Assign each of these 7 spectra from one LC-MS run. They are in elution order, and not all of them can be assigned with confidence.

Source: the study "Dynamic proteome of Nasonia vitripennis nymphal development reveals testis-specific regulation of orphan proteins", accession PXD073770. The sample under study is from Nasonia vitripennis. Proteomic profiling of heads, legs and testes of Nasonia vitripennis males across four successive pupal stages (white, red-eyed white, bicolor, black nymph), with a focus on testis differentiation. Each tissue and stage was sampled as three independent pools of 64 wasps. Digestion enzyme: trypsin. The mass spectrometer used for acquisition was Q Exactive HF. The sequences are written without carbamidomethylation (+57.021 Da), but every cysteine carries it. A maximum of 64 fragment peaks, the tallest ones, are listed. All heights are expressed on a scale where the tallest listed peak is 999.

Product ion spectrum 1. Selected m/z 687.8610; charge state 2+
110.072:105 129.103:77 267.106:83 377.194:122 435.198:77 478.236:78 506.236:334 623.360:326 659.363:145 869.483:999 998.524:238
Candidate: APAHEPTSAAVPAR
Confidence: low
Identified fragments: y9 869.483, b5 506.236, y10 998.524, b4 377.194, H immonium 110.072, internal PAHE 435.198

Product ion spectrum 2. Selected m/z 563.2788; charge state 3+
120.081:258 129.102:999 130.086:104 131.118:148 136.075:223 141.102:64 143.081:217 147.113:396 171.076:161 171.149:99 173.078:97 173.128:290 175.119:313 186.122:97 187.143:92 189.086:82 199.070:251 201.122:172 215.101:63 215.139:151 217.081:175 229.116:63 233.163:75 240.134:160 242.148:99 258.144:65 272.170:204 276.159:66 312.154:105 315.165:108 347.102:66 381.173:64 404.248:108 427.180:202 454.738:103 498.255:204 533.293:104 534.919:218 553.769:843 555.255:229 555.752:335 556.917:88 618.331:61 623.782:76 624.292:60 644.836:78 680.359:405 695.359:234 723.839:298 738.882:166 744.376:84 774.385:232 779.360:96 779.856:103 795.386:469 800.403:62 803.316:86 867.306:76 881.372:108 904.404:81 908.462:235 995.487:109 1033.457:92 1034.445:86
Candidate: unidentified

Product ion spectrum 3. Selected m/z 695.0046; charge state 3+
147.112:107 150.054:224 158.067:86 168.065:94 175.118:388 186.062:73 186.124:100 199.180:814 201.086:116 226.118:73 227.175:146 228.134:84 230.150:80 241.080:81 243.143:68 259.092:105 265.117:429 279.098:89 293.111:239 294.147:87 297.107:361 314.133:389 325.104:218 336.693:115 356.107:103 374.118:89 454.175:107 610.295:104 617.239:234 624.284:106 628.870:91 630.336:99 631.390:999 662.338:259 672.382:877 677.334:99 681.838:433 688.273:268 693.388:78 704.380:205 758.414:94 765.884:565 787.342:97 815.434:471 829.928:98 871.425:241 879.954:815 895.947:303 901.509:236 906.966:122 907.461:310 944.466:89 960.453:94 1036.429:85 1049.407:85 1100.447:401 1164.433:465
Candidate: no reliable match

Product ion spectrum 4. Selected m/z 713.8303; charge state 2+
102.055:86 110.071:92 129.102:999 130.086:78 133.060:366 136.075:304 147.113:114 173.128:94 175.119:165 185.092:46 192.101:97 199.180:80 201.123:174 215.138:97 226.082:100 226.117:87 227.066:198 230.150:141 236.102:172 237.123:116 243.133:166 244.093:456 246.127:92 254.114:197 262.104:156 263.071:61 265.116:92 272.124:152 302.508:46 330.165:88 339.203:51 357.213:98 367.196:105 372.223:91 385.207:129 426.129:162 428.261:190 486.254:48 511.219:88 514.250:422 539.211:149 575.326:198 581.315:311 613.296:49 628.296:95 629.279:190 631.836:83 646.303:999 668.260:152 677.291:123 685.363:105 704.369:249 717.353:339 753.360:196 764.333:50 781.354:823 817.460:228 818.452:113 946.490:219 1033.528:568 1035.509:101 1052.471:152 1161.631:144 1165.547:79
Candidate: unidentified
Several fragments fit a peptide of similar m/z: YTKSELEFPGVR, charge 2, m/z 713.37; its peaks: y1 175.119, b2 265.116, y4 428.261, y5 575.326, y6 704.369, y7 817.460, y9 1033.528, y10 1161.631

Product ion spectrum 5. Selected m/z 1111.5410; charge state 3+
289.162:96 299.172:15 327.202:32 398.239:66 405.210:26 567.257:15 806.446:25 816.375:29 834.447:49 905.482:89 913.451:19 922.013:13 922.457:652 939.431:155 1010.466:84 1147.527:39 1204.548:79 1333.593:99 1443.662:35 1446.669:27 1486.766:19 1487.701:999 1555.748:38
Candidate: none found

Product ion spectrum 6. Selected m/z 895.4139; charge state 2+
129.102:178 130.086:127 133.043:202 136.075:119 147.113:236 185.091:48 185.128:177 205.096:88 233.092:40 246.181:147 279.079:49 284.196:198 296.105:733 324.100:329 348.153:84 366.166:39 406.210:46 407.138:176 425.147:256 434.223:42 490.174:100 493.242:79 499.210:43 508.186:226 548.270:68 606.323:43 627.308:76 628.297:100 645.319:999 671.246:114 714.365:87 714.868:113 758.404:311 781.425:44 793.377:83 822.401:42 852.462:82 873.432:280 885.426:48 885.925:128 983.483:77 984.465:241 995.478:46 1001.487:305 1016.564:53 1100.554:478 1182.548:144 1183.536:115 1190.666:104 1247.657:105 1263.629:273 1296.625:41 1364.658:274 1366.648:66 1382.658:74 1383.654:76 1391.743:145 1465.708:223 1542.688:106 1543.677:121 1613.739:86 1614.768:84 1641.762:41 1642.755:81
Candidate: CYTTYVQDLPNGTEK via the M+1 peak
Confidence: high
Mods: only the fixed ones | Elemental formula: C77H117N19O28S | Intensity explained: 68%
Identified fragments: y6 645.319, a2 296.105, y10 1100.554, b2 324.100, y7 758.404, y9 1001.487, y8 873.432, y12 1364.658, y11 1263.629, b3 425.147, y9-NH3 984.465, y1 147.113, b4-H2O 508.186, y13 1465.708, a1 133.043, y1-H2O 129.102, b3-H2O 407.138, y1-NH3 130.086, Y immonium 136.075, b5-H2O 671.246, y6-NH3 628.297, internal YTT-H2O 348.153, y9-H2O 983.483, y6-H2O 627.308, y5 548.270, internal PNGTE 499.210, y4 434.223, internal YTT 366.166

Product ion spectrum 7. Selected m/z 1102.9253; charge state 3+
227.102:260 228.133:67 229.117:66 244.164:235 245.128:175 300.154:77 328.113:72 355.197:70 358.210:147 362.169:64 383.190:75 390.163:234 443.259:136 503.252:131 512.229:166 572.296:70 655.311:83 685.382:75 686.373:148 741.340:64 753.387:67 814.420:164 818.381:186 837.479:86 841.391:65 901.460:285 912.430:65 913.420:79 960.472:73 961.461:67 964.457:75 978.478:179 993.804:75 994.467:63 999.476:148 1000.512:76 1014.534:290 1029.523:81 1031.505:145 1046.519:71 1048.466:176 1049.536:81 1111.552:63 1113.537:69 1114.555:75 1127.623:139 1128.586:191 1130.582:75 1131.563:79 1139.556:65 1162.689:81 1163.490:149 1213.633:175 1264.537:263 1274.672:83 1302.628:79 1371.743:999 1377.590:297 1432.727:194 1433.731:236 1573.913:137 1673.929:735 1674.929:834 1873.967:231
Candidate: not identified